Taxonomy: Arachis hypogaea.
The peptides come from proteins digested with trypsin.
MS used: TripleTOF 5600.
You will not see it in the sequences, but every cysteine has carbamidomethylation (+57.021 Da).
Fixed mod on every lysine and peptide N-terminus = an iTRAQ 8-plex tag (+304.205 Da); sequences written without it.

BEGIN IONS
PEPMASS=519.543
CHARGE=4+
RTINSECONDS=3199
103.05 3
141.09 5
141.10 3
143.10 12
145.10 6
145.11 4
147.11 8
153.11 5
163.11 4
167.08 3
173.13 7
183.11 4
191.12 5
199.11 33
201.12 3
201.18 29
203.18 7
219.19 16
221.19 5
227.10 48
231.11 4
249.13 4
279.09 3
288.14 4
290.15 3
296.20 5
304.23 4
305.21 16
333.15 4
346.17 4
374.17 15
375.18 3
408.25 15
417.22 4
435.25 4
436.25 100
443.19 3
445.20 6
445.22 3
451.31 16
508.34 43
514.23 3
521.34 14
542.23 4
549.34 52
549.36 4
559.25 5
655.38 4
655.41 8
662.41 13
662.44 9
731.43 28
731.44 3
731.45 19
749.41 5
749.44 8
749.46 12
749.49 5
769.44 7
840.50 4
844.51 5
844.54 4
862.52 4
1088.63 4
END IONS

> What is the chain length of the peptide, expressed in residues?
The peptide has 13 residues.

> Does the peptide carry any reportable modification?
No, none.

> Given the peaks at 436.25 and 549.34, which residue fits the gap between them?
The match is leucine or isoleucine (L/I): gap 113.09, residue mass 113.08.

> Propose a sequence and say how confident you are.
MLLSIPEFANFGK, 99%

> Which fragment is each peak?
int LS-CO 173.13, int LS-H2O 183.11, int PE-CO 199.11, int LS 201.12, int PE 227.10, intact tag 305.21, a1 408.25, b1 436.25, y1 451.31, y2 508.34, a2 521.34, b2 549.34, int PEFAN 559.25, y3 655.41, b4-H2O 731.44, b4 749.46, y4 769.44, y5 840.50, b5-H2O 844.54, b7 1088.63